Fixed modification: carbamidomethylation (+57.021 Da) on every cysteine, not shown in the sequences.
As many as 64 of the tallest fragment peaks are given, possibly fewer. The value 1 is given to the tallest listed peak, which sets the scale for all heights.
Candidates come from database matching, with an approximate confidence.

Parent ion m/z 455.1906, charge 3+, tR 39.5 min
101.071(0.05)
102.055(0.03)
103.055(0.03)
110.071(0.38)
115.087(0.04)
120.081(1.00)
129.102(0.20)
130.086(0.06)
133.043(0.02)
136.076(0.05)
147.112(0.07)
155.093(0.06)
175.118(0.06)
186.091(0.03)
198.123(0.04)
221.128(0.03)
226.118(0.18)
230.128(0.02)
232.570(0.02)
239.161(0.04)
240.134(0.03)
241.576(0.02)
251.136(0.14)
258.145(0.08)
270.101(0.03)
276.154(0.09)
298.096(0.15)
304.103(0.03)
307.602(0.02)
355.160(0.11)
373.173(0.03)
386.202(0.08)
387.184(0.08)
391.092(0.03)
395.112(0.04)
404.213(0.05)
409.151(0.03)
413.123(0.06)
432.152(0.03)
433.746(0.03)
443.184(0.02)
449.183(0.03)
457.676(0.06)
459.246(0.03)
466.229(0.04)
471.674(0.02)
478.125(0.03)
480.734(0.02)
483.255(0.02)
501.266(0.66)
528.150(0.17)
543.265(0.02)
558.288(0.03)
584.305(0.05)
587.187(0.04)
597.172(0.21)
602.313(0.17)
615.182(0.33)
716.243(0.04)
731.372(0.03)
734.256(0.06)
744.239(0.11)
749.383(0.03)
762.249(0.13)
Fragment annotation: 120.081 is immonium F, 501.266 is y(4), 110.071 is immonium H, 615.182 is b(5), 597.172 is b(5)-H2O, 129.102 is y(1)-H2O, 226.118 is internal-PQ, 602.313 is y(5), 528.150 is b(4), 298.096 is b(2), 251.136 is y(4)++, 762.249 is b(6), 744.239 is b(6)-H2O, 355.160 is internal-PQE, 276.154 is y(2), 387.184 is y(3)-NH3, 386.202 is y(3)-H2O, 258.145 is y(2)-H2O, 147.112 is y(1), 734.256 is a(6), 130.086 is y(1)-NH3, 413.123 is b(3), 101.071 is immonium Q, 404.213 is y(3), 584.305 is y(5)-H2O, 198.123 is internal-PQ-CO, 395.112 is b(3)-H2O, 587.187 is a(5), 391.092 is internal-CDD, 749.383 is y(6), 449.183 is precursor-H2O+++, 432.152 is b(7)++, 102.055 is immonium E, 731.372 is y(6)-H2O, 478.125 is internal-CDDS, 270.101 is a(2), 133.043 is immonium C(cam), 471.674 is b(8)-H2O++, 483.255 is y(4)-H2O
Match: HCDDSFTPQEK (high)
PTMs: only the fixed ones
Formula: C56H82N16O22S
Calculated mass: 1362.5510 Da
Mass error: -0.8 ppm
Intensity explained: 86%
Backbone bonds with an ion: 9 of 10
Species: Homo sapiens
Neutral mass: 1362.550 Da

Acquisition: The study's record names Homo sapiens and Mus musculus. The protease here was trypsin. The spectra were recorded on Q Exactive.